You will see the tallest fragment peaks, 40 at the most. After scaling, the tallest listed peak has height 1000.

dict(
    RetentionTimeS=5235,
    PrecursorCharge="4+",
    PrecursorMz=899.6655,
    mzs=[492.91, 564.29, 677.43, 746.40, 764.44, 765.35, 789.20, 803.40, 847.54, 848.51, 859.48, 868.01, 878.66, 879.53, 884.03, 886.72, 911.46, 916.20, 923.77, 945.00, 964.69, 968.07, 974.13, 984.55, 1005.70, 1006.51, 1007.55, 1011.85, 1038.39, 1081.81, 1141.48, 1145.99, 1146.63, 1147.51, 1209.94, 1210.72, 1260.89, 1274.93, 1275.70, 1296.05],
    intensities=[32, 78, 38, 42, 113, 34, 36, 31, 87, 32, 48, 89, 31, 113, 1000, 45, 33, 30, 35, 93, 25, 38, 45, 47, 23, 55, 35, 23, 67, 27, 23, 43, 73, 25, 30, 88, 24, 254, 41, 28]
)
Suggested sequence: [+229.1629]-EEEELFPESERPEMLSEQEHM[+15.9949]SISGSSAR
Assignment confidence: firm, 98%
PTMs: a TMT 6/10/11-plex tag on the N-terminus and oxidation on M21
Chemical formula: C146[13C]4H236N39[15N]O58S2
Monoisotopic mass: 3594.6293 Da
Intensity explained: 27%
Backbone bonds with an ion: 8 of 28
Observed mass: 3594.633 Da
Stretches of unproven order: E1-L5, P7-E17, Q18-E19, S24-R29
What each peak is: 1274.93 = b19++, 764.44 = y8, 945.00 = b21+++ or y25-H2O+++, 564.29 = y6, 1006.51 = b6, 859.48 = b5, 1145.99 = b17++, 677.43 = y7, 1007.55 = b6 iso1, 765.35 = y8 iso1, 911.46 = y9

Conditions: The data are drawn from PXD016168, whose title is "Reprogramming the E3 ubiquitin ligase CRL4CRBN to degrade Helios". Sample source (organism): Homo sapiens. Conditions of this sample: run type: fraction series; strain: Jurkat; material: cells; health: T-cell acute lymphoblastic leukemia cell line; time: 4 hours; tmt channels: vehicle (DMSO) x3, ALV1 1 µM, ALV2 1 µM; fraction: 23. Peptides were generated by digestion with trypsin. MS instrument: Orbitrap Fusion Lumos | fragmentation: CID. The fragment scans are low resolution (about ±0.5 m/z).